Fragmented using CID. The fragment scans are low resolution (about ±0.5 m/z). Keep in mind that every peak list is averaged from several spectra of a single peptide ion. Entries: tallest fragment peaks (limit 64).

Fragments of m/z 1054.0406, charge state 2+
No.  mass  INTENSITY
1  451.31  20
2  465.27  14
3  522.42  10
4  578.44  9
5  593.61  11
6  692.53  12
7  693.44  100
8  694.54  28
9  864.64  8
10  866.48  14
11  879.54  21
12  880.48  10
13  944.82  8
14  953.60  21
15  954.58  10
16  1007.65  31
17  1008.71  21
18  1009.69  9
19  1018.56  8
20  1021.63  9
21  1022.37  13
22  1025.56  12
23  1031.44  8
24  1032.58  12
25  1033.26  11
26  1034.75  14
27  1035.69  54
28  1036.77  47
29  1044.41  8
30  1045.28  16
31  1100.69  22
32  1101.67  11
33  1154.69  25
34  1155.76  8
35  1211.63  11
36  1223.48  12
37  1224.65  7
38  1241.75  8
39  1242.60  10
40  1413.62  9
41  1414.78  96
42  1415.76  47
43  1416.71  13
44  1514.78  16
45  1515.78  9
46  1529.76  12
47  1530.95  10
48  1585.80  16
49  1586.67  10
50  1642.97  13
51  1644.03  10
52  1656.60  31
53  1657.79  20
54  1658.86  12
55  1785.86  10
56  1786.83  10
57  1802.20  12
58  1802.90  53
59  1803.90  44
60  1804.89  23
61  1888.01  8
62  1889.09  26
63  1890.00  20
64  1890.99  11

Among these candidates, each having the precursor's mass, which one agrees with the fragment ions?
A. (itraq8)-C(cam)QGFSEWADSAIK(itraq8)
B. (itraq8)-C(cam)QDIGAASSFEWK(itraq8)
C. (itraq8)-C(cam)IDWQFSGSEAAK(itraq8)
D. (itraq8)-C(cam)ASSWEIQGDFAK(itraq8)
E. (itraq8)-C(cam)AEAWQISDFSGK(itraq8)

Option: C; peptide: (itraq8)-C(cam)IDWQFSGSEAAK(itraq8). Ion matches (b and y): 7 for A, 6 for B, 19 for C, 8 for D and 6 for E.

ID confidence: 0.99
Peaks accounted for: y1 at 451.31; y2 at 522.42; y3 at 593.61; y6 at 866.48; y7 at 953.60; y8 at 1100.69; y10 at 1414.78; y11 at 1529.76; y12 at 1642.97; b1 at 465.27; b2 at 578.44; b3 at 693.44; b4 at 879.54; b5 at 1007.65; b6 at 1154.69; b7 at 1241.75; b10 at 1514.78; b11 at 1585.80; prec-H2O++ at 1045.28; b3 isotope at 694.54; b4 isotope at 880.48; y7 isotope at 954.58; b5 isotope at 1008.71; y8 isotope at 1101.67; b6 isotope at 1155.76; y10 isotope at 1415.76; b10 isotope at 1515.78; y11 isotope at 1530.95; b11 isotope at 1586.67; y12 isotope at 1644.03